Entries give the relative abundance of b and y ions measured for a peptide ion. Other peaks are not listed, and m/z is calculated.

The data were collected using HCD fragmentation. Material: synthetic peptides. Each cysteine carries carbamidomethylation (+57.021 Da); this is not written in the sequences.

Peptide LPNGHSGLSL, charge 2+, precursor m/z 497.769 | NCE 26
<pre>
441.227 : 999 = y9++
219.134 : 377 = y2+
432.222 : 298 = b9++
776.405 : 273 = b8+
881.448 : 253 = y9+
784.395 : 158 = y8+
663.321 : 136 = b7+
863.437 : 125 = b9+
132.102 : 112 = y1+
388.706 : 87 = b8++
211.144 : 59 = b2+
332.164 : 56 = b7++
519.267 : 44 = b5+
670.352 : 33 = y7+
606.299 : 22 = b6+
476.271 : 20 = y5+
613.330 : 10 = y6+
332.218 : 10 = y3+
325.187 : 8 = b3+
382.208 : 4 = b4+
</pre>

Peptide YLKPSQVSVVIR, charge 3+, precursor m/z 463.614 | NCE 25
<pre>
573.372 : 999 = y5+
387.271 : 412 = y3+
717.393 : 395 = b6+
556.843 : 347 = y10++
486.340 : 337 = y4+
672.440 : 213 = y6+
359.200 : 146 = b6++
277.155 : 111 = b2+
288.203 : 93 = y2+
816.461 : 77 = b7+
613.385 : 76 = y11++
175.119 : 60 = y1+
984.584 : 55 = y9+
492.795 : 55 = y9++
452.250 : 55 = b8++
408.734 : 50 = b7++
589.334 : 37 = b5+
903.493 : 31 = b8+
287.190 : 30 = y5++
336.724 : 29 = y6++
243.674 : 21 = y4++
405.250 : 18 = b3+
501.785 : 9 = b9++
194.139 : 9 = y3++
887.531 : 8 = y8+
</pre>

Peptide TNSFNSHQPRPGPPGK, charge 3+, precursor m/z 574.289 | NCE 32
<pre>
753.384 : 999 = y14++
805.468 : 571 = y8+
216.098 : 554 = b2+
636.334 : 448 = y12++
709.868 : 346 = y13++
579.312 : 226 = y11++
810.406 : 212 = y15++
147.113 : 170 = y1+
933.526 : 135 = y9+
535.796 : 116 = y10++
403.238 : 106 = y8++
662.313 : 104 = b12++
787.877 : 99 = b15++
552.314 : 95 = y6+
303.130 : 78 = b3+
</pre>

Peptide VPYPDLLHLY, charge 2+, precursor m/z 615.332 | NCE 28
<pre>
870.472 : 999 = y7+
565.798 : 851 = y9++
468.253 : 624 = b8++
197.128 : 361 = b2+
1033.535 : 316 = y8+
524.795 : 315 = b9++
517.271 : 260 = y8++
360.192 : 246 = b3+
435.740 : 182 = y7++
935.499 : 169 = b8+
432.224 : 151 = y3+
295.165 : 148 = y2+
798.440 : 121 = b7+
1130.588 : 101 = y9+
773.419 : 52 = y6+
457.245 : 50 = b4+
658.392 : 50 = y5+
545.308 : 36 = y4+
182.081 : 35 = y1+
572.271 : 20 = b5+
685.356 : 16 = b6+
1048.583 : 6 = b9+
</pre>

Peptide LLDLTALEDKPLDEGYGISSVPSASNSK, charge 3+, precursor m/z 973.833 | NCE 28
<pre>
690.342 : 999 = y7+
963.474 : 452 = y10+
1133.580 : 187 = y12+
876.442 : 180 = y9+
922.470 : 153 = b17++
789.410 : 116 = y8+
968.487 : 89 = y19++
1209.672 : 89 = b11+
979.012 : 84 = b18++
435.220 : 62 = y4+
893.959 : 58 = b16++
1353.664 : 57 = y14+
1076.558 : 57 = y11+
1022.528 : 51 = b19++
1296.643 : 45 = y13+
812.427 : 45 = b15++
719.395 : 36 = b13++
348.188 : 32 = y3+
345.674 : 31 = y7++
1115.578 : 31 = b21++
1482.707 : 29 = y15+
1623.848 : 26 = b15+
506.257 : 26 = y5+
783.917 : 26 = b14++
234.145 : 20 = y2+
147.113 : 20 = y1+
593.289 : 20 = y6+
1289.648 : 19 = y25++
1322.757 : 18 = b12+
1112.620 : 16 = b10+
227.175 : 15 = b2+
1786.911 : 13 = b16+
904.439 : 13 = y18++
661.882 : 11 = b12++
342.202 : 11 = b3+
395.209 : 11 = y8++
567.293 : 10 = y12++
</pre>

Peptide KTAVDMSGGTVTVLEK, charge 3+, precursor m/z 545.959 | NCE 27
<pre>
589.356 : 999 = y5+
515.282 : 625 = b5+
688.424 : 470 = y6+
646.323 : 463 = b6+
903.515 : 245 = y9+
389.239 : 217 = y3+
147.113 : 198 = y1+
488.308 : 193 = y4+
733.355 : 171 = b7+
948.445 : 169 = b10+
846.493 : 166 = y8+
276.155 : 113 = y2+
789.472 : 108 = y7+
790.376 : 104 = b8+
990.547 : 99 = y10+
400.255 : 95 = b4+
344.716 : 85 = y6++
258.145 : 75 = b5++
367.181 : 61 = b7++
474.726 : 60 = b10++
295.181 : 36 = y5++
745.382 : 32 = b15++
424.203 : 31 = b9++
395.239 : 28 = y7++
230.150 : 27 = b2+
574.784 : 26 = b12++
323.665 : 22 = b6++
301.187 : 21 = b3+
395.692 : 20 = b8++
754.387 : 19 = y15++
495.777 : 18 = y10++
624.319 : 17 = b13++
1047.514 : 14 = b11+
</pre>